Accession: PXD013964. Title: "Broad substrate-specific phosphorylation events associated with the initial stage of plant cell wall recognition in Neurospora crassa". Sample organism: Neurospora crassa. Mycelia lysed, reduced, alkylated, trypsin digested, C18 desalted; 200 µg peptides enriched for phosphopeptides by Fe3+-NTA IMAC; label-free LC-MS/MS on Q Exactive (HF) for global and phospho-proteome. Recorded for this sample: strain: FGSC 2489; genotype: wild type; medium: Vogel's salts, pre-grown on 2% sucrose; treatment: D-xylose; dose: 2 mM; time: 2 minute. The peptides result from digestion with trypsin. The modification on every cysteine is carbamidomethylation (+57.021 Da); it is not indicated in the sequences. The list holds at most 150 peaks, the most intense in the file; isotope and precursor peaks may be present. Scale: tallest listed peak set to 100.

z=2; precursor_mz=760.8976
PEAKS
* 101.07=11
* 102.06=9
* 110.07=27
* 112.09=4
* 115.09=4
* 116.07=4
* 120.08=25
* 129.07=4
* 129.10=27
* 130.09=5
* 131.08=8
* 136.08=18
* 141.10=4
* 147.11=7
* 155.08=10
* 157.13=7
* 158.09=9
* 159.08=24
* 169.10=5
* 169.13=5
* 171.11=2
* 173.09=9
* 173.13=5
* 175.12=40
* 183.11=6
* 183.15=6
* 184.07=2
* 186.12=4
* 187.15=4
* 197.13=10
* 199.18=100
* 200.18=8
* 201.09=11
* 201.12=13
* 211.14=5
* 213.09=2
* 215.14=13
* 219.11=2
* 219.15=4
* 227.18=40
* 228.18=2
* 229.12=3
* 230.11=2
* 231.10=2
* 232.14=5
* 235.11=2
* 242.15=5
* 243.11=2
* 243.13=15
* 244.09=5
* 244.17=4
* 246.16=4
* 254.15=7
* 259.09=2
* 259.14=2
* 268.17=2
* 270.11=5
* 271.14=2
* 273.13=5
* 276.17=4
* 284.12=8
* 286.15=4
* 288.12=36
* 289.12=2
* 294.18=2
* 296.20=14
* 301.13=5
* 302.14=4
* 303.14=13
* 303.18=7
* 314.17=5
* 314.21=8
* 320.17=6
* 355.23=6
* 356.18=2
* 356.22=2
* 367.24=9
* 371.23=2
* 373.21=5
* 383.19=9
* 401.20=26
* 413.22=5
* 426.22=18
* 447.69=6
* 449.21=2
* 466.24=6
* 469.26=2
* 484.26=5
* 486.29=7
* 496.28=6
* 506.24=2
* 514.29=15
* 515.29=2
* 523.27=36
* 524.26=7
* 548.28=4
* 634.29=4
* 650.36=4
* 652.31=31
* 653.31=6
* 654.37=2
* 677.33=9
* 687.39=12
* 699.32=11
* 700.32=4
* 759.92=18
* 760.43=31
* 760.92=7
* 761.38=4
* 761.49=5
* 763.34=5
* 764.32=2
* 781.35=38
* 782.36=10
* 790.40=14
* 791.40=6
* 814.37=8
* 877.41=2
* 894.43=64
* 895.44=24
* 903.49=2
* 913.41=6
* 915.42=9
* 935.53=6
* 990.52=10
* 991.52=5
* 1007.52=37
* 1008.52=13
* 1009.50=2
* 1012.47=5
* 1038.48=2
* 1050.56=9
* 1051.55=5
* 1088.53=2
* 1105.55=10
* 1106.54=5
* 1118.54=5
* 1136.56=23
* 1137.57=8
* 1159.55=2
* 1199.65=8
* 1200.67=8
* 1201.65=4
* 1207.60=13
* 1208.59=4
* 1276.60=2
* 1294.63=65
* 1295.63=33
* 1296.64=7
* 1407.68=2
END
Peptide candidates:
  IISAEILEEGYGAR | 99%
PTMs: none | Chemical formula: C67H109N17O23 | Calculated mass: 1519.7882 Da | Error: -5.0 ppm | Bonds covered: 12 of 13 | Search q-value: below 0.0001 | Source protein: Mannose-1-phosphate guanyltransferase (NCU02414, Q7S4E5)
What each peak is: GA-28 internal = 101.07; immonium E = 102.06; immonium R-17 = 112.09; GA internal = 129.07; SA-28 internal = 131.08; immonium Y = 136.08; y1-17 = 158.09; SA internal = 159.08; AE-28 internal = 173.09; IS-28 internal = 173.13; y1 = 175.12; IS-18 internal = 183.11; a2 = 199.18; a2 M+1 = 200.18; AE internal = 201.09; IS internal = 201.12; EI-28 internal = 215.14; b2 = 227.18; b2 M+1 = 228.18; EE-28 internal = 231.10; EI internal = 243.13; y2 = 246.16; EE internal = 259.09; SAE-18 internal = 270.11; y3-17 = 286.15; SAE internal = 288.12; SAE internal M+1 = 289.12; b3-18 = 296.20; y3 = 303.18; AEI internal = 314.17; b3 = 314.21; b4-18 = 367.24; ISAE internal = 401.20; y4-17 = 449.21; y4 = 466.24; a5 = 486.29; b5-18 = 496.28; y5-17 = 506.24; b5 = 514.29; b5 M+1 = 515.29; y5 = 523.27; y6 = 652.31; y6 M+1 = 653.31; y7-18 = 763.34; y7-17 = 764.32; y7 = 781.35; y7 M+1 = 782.36; y8-17 = 877.41; y8 = 894.43; y8 M+1 = 895.44; y9 = 1007.52; y9 M+1 = 1008.52; y10 = 1136.56; y10 M+1 = 1137.57; y11 = 1207.60; y12 = 1294.63; y12 M+1 = 1295.63; y12 M+2 = 1296.64